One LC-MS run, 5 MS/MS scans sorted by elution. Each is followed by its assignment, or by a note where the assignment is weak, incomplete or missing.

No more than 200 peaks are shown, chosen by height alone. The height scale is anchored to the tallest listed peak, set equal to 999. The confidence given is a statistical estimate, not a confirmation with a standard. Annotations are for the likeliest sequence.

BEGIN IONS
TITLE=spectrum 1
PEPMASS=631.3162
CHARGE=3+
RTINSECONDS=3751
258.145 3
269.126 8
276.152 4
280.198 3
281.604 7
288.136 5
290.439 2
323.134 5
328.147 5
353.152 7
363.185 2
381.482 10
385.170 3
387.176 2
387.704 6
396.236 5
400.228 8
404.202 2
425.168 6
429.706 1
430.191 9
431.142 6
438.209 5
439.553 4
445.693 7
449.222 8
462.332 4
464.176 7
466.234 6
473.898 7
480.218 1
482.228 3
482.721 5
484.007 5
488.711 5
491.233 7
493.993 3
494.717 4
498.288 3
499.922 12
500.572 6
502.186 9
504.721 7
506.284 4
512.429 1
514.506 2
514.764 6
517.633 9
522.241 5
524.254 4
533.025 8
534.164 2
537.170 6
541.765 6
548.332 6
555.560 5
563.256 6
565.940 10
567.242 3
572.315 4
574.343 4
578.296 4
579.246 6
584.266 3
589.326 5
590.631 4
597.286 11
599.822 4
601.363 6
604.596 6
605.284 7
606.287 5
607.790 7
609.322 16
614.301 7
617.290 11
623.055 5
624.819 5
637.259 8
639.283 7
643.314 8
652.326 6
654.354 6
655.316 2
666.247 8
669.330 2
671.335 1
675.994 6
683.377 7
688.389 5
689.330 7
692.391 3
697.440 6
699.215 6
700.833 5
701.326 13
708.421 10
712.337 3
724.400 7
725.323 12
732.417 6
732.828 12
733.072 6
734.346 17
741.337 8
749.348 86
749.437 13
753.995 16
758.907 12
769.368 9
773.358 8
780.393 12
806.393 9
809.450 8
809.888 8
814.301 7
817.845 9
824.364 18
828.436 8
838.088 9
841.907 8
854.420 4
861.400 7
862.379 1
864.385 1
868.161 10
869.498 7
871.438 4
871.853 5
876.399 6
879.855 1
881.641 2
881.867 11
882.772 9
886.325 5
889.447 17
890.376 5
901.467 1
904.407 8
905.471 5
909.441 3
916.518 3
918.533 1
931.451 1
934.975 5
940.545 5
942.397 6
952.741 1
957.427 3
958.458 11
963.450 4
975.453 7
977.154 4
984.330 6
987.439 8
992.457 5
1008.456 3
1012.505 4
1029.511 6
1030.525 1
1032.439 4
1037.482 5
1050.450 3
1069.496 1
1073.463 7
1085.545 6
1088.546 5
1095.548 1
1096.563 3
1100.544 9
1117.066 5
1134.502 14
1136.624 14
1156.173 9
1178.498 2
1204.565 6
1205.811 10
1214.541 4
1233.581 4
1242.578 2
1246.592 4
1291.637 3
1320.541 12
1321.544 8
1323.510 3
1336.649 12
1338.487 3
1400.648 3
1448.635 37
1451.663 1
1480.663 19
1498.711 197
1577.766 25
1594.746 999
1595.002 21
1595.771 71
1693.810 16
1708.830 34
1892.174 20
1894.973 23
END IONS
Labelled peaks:
* 258.15 = y2-H2O
* 276.15 = y2
* 280.20 = b3-H2O
* 363.19 = y3
* 466.23 = y8++
* 514.76 = y9++
* 567.24 = PPDAEG internal
* 578.30 = b12++
* 589.33 = b6-H2O
* 607.79 = y11++
* 609.32 = y5
* 643.31 = y12++
* 700.83 = y13++
* 749.35 = y14++
* 854.42 = y16++
* 931.45 = y8
* 1085.55 = y10
* 1400.65 = y13
* 1480.66 = y14-NH3
* 1594.75 = y15
Peptide call: ALLPPDAEGPHGQFVSEK (very low)

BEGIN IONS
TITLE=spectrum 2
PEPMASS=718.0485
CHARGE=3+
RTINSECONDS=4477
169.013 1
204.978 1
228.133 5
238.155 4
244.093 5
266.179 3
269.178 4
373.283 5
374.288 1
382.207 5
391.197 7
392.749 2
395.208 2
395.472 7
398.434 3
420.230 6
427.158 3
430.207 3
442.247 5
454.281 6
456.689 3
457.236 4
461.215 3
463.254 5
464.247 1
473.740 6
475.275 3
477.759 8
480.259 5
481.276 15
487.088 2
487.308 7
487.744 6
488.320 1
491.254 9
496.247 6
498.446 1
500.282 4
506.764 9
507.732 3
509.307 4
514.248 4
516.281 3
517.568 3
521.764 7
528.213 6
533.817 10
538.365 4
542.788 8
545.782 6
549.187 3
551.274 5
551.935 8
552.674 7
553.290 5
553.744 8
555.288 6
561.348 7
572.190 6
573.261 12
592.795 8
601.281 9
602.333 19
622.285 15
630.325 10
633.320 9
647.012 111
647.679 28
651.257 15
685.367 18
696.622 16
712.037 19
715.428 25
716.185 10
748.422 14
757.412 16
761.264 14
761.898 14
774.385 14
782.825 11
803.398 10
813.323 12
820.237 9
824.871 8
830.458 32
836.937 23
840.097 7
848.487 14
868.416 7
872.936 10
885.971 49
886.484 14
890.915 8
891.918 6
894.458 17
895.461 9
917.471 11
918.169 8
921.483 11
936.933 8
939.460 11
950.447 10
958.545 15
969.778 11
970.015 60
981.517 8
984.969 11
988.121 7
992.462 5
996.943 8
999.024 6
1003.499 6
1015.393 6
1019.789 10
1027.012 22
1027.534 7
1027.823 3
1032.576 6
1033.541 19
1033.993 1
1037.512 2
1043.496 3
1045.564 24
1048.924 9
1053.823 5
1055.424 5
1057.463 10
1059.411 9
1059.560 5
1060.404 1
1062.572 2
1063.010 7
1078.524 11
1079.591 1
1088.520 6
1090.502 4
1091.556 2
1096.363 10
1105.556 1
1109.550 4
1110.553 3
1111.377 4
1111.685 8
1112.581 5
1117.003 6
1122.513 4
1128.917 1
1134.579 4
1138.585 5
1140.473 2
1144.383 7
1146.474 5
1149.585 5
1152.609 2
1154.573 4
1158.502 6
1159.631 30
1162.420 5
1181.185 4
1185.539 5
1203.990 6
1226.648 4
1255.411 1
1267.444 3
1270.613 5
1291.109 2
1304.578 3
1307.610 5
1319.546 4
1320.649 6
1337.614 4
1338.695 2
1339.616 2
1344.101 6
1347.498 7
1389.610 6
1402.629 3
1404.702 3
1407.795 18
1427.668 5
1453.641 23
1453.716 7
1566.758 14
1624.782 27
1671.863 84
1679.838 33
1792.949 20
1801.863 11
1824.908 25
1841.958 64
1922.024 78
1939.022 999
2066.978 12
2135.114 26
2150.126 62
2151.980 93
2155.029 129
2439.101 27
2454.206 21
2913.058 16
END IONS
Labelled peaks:
* 228.13 = NL internal
* 244.09 = QD internal
* 373.28 = y3
* 374.29 = y3 iso1
* 382.21 = b4
* 464.25 = b5-NH3
* 481.28 = b5
* 545.78 = b10-NH3++
* 647.01 = y17+++
* 712.04 = parent-H2O+++
* 715.43 = y6
* 830.46 = y7
* 885.97 = y15++
* 921.48 = y16++
* 970.02 = y17++
* 1027.53 = y9-H2O
* 1045.56 = y9
* 1270.61 = y11-NH3
* 1671.86 = y14
* 1841.96 = y16
* 1939.02 = y17
Peptide call: VNPAVIRN[Deamidated]NQSQDLDNLIK (low) or VNPAVIRNN[Deamidated]QSQDLDNLIK (very low) or VNPAVIRNNQ[Deamidated]SQDLDNLIK (very low)

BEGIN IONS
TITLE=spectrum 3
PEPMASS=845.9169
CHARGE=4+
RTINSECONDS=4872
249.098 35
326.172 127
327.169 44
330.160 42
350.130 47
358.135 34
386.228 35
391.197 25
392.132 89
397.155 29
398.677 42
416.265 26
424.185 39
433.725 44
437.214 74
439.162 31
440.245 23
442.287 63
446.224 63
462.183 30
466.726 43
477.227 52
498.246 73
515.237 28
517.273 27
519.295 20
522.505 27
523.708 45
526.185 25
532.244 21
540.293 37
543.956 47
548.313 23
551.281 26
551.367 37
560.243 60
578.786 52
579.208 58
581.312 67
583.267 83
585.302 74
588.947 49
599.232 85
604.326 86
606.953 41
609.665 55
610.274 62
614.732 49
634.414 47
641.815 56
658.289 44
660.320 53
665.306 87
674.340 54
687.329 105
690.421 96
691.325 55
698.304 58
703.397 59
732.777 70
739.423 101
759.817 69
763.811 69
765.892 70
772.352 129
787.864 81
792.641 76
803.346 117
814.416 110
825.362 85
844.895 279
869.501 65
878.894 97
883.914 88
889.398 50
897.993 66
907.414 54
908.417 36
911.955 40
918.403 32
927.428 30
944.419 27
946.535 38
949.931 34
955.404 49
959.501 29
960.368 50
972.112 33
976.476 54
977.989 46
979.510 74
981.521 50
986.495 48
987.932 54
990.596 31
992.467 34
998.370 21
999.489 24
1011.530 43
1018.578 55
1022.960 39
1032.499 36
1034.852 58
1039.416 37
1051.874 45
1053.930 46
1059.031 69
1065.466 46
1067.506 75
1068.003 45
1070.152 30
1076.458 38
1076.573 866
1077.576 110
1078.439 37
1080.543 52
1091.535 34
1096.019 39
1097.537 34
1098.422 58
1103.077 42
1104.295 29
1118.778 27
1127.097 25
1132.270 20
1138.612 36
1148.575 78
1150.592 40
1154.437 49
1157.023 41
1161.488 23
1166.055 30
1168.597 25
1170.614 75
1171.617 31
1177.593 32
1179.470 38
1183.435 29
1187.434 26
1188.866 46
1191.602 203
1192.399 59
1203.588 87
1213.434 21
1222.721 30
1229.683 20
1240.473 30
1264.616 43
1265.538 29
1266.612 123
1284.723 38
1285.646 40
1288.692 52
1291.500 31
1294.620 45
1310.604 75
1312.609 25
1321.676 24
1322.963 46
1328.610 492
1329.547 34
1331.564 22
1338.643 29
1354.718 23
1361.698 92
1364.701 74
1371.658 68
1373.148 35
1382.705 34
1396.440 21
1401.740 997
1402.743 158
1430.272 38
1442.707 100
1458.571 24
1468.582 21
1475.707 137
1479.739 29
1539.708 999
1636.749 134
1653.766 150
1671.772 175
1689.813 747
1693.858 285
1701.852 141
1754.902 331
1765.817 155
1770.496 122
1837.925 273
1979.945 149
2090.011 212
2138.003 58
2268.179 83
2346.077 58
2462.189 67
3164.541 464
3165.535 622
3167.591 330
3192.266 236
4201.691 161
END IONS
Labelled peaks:
* 326.17 = PID internal
* 392.13 = PM[Dioxidation]M internal
* 437.21 = PNPQ internal
* 446.22 = y7-NH3++
* 515.24 = b9-NH3++
* 551.28 = PQPID internal
* 772.35 = b14++
* 803.35 = b7
* 979.51 = y8
* 1076.57 = y9
* 1077.58 = y9 iso1
* 1191.60 = y10
* 1328.61 = b25-NH3++
* 1401.74 = y12
* 1402.74 = y12 iso1
* 1539.71 = b28++
* 1837.93 = y16
* 1979.95 = b18
Peptide call: SQPM[Dioxidation]MPVSRPM[Oxidation]GPVPNPQPIDPASLEEFKR (very low) or SQPMM[Dioxidation]PVSRPM[Oxidation]GPVPNPQPIDPASLEEFKR (very low) or SQPM[Dioxidation]M[Oxidation]PVSRPMGPVPNPQPIDPASLEEFKR (very low)

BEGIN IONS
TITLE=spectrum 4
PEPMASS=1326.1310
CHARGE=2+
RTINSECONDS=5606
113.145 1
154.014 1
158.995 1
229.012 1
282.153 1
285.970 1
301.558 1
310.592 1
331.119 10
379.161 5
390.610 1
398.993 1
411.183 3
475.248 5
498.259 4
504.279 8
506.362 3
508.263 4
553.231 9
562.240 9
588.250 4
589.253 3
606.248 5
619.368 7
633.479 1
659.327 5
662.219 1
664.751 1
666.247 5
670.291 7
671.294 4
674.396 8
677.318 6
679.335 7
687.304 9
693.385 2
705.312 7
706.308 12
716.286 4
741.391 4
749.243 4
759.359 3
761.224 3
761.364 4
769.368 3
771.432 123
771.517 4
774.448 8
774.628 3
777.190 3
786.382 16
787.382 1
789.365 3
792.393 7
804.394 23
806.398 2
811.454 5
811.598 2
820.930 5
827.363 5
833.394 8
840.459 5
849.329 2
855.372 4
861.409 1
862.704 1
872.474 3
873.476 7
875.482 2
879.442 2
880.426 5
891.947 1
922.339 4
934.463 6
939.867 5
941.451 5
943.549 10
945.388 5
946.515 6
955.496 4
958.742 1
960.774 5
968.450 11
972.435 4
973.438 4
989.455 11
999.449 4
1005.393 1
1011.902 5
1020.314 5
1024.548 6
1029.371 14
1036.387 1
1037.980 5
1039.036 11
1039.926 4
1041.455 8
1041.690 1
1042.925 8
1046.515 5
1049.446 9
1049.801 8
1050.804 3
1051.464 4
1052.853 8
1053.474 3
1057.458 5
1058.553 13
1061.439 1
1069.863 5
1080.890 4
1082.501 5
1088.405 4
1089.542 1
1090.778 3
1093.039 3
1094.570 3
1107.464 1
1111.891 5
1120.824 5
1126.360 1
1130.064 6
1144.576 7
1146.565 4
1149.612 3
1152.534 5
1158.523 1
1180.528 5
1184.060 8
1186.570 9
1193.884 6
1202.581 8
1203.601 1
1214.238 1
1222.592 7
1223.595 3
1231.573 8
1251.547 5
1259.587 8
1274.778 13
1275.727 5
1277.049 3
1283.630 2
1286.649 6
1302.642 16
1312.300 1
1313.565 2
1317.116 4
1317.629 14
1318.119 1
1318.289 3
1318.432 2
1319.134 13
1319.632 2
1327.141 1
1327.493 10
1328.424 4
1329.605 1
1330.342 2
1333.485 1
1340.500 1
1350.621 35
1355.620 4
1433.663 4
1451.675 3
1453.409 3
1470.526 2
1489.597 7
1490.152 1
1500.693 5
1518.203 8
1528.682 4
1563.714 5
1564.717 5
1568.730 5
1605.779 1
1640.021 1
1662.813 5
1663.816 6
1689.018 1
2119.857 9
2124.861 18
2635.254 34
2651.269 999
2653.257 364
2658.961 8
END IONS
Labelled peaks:
* 504.28 = y4
* 588.25 = b5-H2O
* 589.25 = b5-H2O iso1
* 606.25 = b5
* 674.40 = y6
* 687.30 = b6-H2O
* 705.31 = b6
* 771.43 = y7
* 786.38 = b7-H2O
* 787.38 = b7-H2O iso1
* 804.39 = b7
* 861.41 = b8
* 872.47 = y8
* 972.44 = b9-NH3
* 973.44 = b9-NH3 iso1
* 989.46 = b9
* 1058.55 = y10
* 1144.58 = y21++
* 1202.58 = b11
* 1283.63 = b12-H2O
* 1317.12 = parent-H2O++
* 1317.63 = parent-NH3++
* 1350.62 = y12
* 1563.71 = y14
* 1564.72 = y14 iso1
* 1662.81 = y15
* 1663.82 = y15 iso1
* 2651.27 = parent
Peptide call: EFSNQVVGQVNVEM[Dioxidation]DATPGIDLTR (low)

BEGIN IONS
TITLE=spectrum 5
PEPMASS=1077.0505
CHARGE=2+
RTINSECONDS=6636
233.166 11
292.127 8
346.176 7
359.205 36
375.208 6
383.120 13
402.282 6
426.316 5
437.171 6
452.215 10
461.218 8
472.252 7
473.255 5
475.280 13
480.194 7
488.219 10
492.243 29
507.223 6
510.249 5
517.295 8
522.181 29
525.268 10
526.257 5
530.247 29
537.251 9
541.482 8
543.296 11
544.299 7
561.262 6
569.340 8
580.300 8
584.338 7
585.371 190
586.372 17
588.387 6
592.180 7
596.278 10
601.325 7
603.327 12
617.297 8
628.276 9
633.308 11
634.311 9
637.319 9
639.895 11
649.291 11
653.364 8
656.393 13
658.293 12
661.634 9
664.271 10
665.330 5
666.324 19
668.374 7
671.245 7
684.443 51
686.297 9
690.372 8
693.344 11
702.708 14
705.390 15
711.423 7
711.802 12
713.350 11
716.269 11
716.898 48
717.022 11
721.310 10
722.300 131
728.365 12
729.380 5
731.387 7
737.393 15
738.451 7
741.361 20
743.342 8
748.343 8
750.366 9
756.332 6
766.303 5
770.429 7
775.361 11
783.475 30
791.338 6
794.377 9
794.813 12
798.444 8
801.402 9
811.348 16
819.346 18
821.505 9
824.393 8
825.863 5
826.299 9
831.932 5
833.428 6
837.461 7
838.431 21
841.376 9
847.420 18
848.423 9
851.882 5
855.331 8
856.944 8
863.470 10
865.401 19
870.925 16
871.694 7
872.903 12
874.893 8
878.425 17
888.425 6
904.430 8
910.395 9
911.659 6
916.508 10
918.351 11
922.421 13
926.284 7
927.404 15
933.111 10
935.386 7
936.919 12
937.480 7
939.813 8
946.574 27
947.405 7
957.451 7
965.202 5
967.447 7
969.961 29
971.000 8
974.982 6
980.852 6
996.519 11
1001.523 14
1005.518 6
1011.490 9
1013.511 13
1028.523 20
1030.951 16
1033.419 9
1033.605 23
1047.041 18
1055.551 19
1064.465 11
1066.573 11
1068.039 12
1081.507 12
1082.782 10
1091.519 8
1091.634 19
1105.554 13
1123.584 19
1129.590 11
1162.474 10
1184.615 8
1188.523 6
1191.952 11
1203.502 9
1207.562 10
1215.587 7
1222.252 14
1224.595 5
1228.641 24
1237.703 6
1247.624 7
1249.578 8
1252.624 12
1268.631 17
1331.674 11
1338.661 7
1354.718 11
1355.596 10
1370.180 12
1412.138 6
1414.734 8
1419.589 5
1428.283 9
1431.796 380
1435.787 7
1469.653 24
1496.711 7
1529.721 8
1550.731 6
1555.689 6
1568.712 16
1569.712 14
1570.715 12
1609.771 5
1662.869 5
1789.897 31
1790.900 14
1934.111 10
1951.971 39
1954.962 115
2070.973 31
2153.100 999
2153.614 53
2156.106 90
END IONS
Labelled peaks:
* 292.13 = FGS internal
* 346.18 = b3-H2O
* 492.24 = b4
* 517.30 = y9++
* 522.18 = YQN[Deamidated]D internal
* 585.37 = y5
* 586.37 = y5 iso1
* 684.44 = y6
* 722.30 = b6
* 819.35 = b7
* 946.57 = y8
* 1011.49 = y18-H2O++
* 1033.61 = y9
* 1068.04 = parent-H2O++
* 1237.70 = y11
* 1431.80 = y13
* 1469.65 = b13
* 1550.73 = b14-H2O
* 1568.71 = b14
* 1569.71 = b14 iso1
* 1570.72 = b14 iso2
* 1789.90 = y16
* 1790.90 = y16 iso1
Peptide call: LSYQN[Deamidated]DPPFGSYVVPITVR (moderate)

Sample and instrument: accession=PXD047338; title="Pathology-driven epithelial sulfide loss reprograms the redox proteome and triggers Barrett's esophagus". Species: Homo sapiens. Sample conditions: material: esophageal biopsy. Protease: trypsin. The experiment used timsTOF Pro 2 as its mass spectrometer.